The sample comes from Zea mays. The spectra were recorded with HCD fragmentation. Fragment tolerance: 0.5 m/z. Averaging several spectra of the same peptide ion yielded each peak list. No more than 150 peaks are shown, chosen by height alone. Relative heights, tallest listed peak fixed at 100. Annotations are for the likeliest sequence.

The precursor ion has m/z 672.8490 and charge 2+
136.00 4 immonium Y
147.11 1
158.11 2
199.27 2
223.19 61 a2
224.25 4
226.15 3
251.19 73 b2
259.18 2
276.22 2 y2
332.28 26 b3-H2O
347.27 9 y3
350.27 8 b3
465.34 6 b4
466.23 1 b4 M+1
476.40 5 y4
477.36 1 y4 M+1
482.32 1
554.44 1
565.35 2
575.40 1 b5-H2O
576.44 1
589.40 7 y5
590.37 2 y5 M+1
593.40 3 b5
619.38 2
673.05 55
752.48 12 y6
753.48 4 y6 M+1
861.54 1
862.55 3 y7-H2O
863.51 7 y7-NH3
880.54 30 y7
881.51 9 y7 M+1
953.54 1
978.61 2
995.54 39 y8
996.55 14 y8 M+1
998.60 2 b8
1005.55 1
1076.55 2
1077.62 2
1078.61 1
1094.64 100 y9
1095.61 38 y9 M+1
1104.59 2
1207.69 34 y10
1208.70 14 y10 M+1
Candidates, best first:
#1 HLVDQYLEATR, 0.99